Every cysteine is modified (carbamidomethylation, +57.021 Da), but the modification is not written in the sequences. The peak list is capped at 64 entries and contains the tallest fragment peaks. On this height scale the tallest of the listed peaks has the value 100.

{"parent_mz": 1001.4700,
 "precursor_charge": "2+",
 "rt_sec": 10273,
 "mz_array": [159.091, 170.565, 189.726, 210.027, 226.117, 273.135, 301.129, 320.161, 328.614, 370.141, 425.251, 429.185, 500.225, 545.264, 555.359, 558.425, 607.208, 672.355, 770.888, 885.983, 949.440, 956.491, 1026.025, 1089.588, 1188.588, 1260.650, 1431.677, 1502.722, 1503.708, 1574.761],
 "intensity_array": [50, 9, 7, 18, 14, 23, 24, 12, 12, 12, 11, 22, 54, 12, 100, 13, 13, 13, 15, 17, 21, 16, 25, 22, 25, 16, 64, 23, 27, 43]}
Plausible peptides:
  NWQAAGDAFLEAAEFYAK | 90%
Chemical formula: C93H128N22O28; Theoretical neutral mass: 2000.9268 Da; Mass error: -0.7 ppm; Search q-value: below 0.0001; Protein: Alpha-soluble NSF attachment protein (snap-1, Q18921); Residues: 55-72; Organism: Caenorhabditis elegans; Precursor neutral mass: 2000.925 Da
Ion assignments:
159.091,imm W
273.135,a2
301.129,b2
429.185,b3
500.225,b4
1188.588,y10
1431.677,y13
1502.722,y14

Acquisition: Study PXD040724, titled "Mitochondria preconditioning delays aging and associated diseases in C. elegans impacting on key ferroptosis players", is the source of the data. Material from Caenorhabditis elegans was analysed. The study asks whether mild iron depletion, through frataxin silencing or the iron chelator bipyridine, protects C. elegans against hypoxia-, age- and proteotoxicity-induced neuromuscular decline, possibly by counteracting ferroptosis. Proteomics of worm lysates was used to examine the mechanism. Experimental condition: material: whole worms; extract: tryptic digest of worm lysate. The peptides come from proteins digested with trypsin. Instrument of acquisition: Q Exactive.